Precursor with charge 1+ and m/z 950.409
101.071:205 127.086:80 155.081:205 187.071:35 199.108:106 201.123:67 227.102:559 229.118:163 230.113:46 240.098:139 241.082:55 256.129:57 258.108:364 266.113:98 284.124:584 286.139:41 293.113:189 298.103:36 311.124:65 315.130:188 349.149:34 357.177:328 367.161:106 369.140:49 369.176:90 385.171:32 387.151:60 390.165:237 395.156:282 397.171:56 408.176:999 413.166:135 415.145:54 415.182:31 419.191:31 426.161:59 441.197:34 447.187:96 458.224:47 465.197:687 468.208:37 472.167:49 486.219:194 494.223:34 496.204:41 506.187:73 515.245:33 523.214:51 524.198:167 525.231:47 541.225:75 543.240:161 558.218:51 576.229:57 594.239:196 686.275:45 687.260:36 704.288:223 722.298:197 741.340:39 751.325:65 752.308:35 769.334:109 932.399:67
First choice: VEQEGPEY (0.99)
Calculated monoisotopic mass: 949.4029 Da
Share of listed intensity explained: 82%
Cleavages seen: 6 of 7
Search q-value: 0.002
Residues the ladder does not order: V1-E2
Peak identities:
y2 311.124
y3 408.176
y4 465.197
y5 594.239
y6 722.298
b2 229.118
b3 357.177
b4 486.219
b5 543.240
b7 769.334
y2-H2O 293.113
y3-H2O 390.165
y4-H2O 447.187
y5-H2O 576.229
y6-H2O 704.288
b4-H2O 468.208
b5-H2O 525.231
b7-H2O 751.325
b7-NH3 752.308
a2 201.123
a4 458.224
a5 515.245
a7 741.340
parent-H2O 932.399
internal GP-CO 127.086
internal GP 155.081
internal EG 187.071
internal PE-CO 199.108
internal PE 227.102
internal EQ-CO 230.113
internal EQ-H2O 240.098
internal EQ 258.108
internal EGP-H2O 266.113
internal EGP 284.124
internal QEG 315.130
internal EQE-H2O 369.140
internal EQE 387.151
internal EGPE 413.166
immonium Q 101.071

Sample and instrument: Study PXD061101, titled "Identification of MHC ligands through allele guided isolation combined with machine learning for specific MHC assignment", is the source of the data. Origin (species): Homo sapiens. The study tests how the acetonitrile concentration used to elute MHC class I ligands from C18 cartridges changes which ligands are recovered, including modified peptides and allele-specific ligands. Immunoprecipitated MHC eluates from one cell line lysate were split and eluted with 5%, 20%, 35%, 50% acetonitrile or a sequential mix. The data also support a new MHC class I ligand prediction algorithm. Sample conditions: strain: LP-1; material: cell line MHC class I immunopeptides; extract: sequential acetonitrile elution (mix). No protease was used to prepare these peptides. Spectra from Q Exactive, fragmentation method HCD.